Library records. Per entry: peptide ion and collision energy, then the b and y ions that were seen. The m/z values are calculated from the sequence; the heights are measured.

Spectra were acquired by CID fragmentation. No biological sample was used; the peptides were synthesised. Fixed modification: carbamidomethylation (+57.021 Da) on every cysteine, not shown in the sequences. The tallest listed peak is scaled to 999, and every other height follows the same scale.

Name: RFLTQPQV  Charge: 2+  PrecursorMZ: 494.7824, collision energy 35
343.198 699 y3
372.214 20 b6²⁺
417.261 70 b3
436.243 440 b7²⁺
471.256 60 y4
518.309 60 b4
572.304 40 y5
646.367 999 b5
743.420 10 b6
871.478 50 b7

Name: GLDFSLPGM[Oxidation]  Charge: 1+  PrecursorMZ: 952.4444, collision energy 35
320.127 999 y3
433.212 130 y4
520.244 60 y5
633.324 480 b6
667.312 30 y6
730.377 30 b7
782.339 40 y7
787.398 130 b8

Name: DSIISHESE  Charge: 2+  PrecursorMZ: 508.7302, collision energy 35
148.060 110 y1
203.066 80 b2
235.092 130 y2
251.101 30 y4²⁺
316.150 290 b3
327.166 20 b6²⁺
351.159 50 y6²⁺
364.135 50 y3
391.688 40 b7²⁺
407.701 260 y7²⁺
429.234 250 b4
435.204 160 b8²⁺
451.217 190 y8²⁺
501.194 90 y4
516.266 80 b5
588.226 749 y5
653.325 150 b6
701.310 999 y6
782.368 160 b7
814.394 220 y7
869.400 480 b8

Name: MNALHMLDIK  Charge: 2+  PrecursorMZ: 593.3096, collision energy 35
246.091 60 b2
260.197 400 y2
317.128 130 b3
375.224 40 y3
430.212 20 b4
470.768 70 y8²⁺
488.308 40 y4
527.789 70 y9²⁺
567.271 80 b5
619.348 90 y5
698.311 50 b6
756.407 260 y6
811.395 60 b7
869.491 110 y7
926.422 999 b8
940.528 110 y8
1039.506 110 b9
1054.571 30 y9

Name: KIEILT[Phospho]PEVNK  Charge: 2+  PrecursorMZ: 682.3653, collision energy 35
242.186 70 b2
261.156 90 y2
360.224 130 y3
371.229 90 b3
438.236 60 b7²⁺
440.712 30 y7²⁺
484.313 130 b4
489.267 70 y4
497.254 40 y8²⁺
552.291 50 b9²⁺
561.776 40 y9²⁺
586.320 999 y5
597.397 360 b5
609.312 20 b10²⁺
618.318 110 y10²⁺
767.333 170 y6
778.411 40 b6
875.464 40 b7
880.418 140 y7
993.502 150 y8
1004.506 80 b8
1103.575 100 b9
1122.544 100 y9
1217.618 70 b10
1235.628 120 y10

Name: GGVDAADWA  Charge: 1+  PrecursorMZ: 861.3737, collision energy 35
400.183 30 b5
471.220 50 b6
533.235 10 y5
586.247 200 b7
648.262 30 y6
747.331 20 y7
772.326 999 b8

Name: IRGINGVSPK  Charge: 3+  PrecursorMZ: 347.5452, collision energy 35
147.113 62 y1
166.102 42 y3²⁺
215.637 62 y4²⁺
220.653 21 b4²⁺
244.166 104 y2
270.192 21 b2
277.674 291 b5²⁺
301.169 166 y6²⁺
306.185 62 b6²⁺
327.214 42 b3
331.198 999 y3
355.719 83 b7²⁺
399.235 21 b8²⁺
430.266 125 y4
440.298 166 b4
464.272 104 y9²⁺
487.287 312 y5
554.341 42 b5
601.330 62 y6
611.362 83 b6

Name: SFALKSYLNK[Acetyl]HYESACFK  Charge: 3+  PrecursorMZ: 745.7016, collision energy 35
227.610 20 y3²⁺
235.108 90 b2
263.128 20 y4²⁺
274.166 10 b5²⁺
294.181 60 y2
306.145 240 b3
306.644 50 y5²⁺
317.682 30 b6²⁺
371.165 30 y6²⁺
399.213 30 b7²⁺
419.229 60 b4
452.697 10 y7²⁺
454.212 80 y3
512.777 40 b9²⁺
521.227 120 y8²⁺
525.249 70 y4
547.324 40 b5
597.830 200 b10²⁺
606.279 200 y9²⁺
612.281 180 y5
634.356 100 b6
663.301 130 y10²⁺
666.359 230 b11²⁺
719.843 180 y11²⁺
741.324 20 y6
797.419 40 b7
801.375 190 y12²⁺
812.412 80 b13²⁺
844.891 999 y13²⁺
855.928 60 b14²⁺
891.446 60 b15²⁺
904.387 390 y7
908.938 589 y14²⁺
910.503 90 b8
965.480 310 y15²⁺
971.462 140 b16²⁺
1000.999 430 y16²⁺
1024.546 60 b9
1041.446 230 y8
1044.996 60 b17²⁺
1074.533 10 y17²⁺
1194.652 60 b10
1211.551 30 y9
1325.594 30 y10
1331.711 10 b11

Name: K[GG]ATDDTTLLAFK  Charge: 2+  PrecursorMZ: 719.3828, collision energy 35
294.181 150 y2
314.182 330 b2
365.218 280 y3
373.669 10 b6²⁺
397.245 40 y7²⁺
415.230 130 b3
424.193 30 b7²⁺
454.758 20 y8²⁺
478.302 210 y4
480.735 80 b8²⁺
512.271 50 y9²⁺
530.257 140 b4
537.277 50 b9²⁺
562.795 40 y10²⁺
572.796 80 b10²⁺
591.386 140 y5
598.314 50 y11²⁺
645.284 230 b5
646.330 130 b11²⁺
692.434 250 y6
746.332 50 b6
793.482 190 y7
847.379 80 b7
908.509 240 y8
960.463 130 b8
1023.536 360 y9
1073.547 290 b9
1124.583 999 y10
1144.584 240 b10
1195.620 120 y11
1291.653 130 b11

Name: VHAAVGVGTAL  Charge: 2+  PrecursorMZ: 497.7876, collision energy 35
203.139 176 y2
237.135 15 b2
304.187 29 y3
308.172 29 b3
361.208 250 y4
379.209 73 b4
396.722 147 b9²⁺
432.240 999 b10²⁺
460.277 88 y5
478.277 338 b5
517.298 279 y6
535.299 44 b6
616.366 88 y7
634.367 397 b7
691.389 59 b8
758.441 15 y9
792.436 323 b9
863.473 162 b10